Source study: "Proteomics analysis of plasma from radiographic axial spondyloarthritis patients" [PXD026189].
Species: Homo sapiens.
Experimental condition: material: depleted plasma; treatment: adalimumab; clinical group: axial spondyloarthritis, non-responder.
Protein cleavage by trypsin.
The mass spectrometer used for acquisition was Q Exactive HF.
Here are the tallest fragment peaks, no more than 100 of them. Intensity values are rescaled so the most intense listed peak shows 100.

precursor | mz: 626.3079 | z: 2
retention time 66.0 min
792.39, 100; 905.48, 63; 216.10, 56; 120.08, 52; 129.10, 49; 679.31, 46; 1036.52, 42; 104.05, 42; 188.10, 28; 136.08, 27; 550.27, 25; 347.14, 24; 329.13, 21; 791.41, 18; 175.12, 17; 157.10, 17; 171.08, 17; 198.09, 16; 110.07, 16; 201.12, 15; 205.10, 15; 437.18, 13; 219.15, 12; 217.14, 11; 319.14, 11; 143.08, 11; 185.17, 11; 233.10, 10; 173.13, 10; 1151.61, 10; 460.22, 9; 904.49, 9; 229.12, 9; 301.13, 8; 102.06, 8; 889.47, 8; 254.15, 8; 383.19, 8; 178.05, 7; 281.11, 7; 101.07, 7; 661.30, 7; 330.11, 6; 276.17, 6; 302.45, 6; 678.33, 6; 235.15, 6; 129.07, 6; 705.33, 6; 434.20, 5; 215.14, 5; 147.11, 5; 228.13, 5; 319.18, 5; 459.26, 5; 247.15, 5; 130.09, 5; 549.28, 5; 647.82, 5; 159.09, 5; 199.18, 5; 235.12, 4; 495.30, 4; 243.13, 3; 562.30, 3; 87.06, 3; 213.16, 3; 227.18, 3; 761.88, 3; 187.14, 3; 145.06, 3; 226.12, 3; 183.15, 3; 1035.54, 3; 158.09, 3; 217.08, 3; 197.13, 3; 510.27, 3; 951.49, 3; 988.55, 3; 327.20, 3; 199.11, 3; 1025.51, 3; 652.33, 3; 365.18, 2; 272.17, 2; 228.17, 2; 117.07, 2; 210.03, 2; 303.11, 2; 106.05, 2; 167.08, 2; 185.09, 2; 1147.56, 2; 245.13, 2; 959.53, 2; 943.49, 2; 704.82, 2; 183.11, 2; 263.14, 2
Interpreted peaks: nothing assigned
Top hit: unidentified
Precursor neutral mass: 1250.601 Da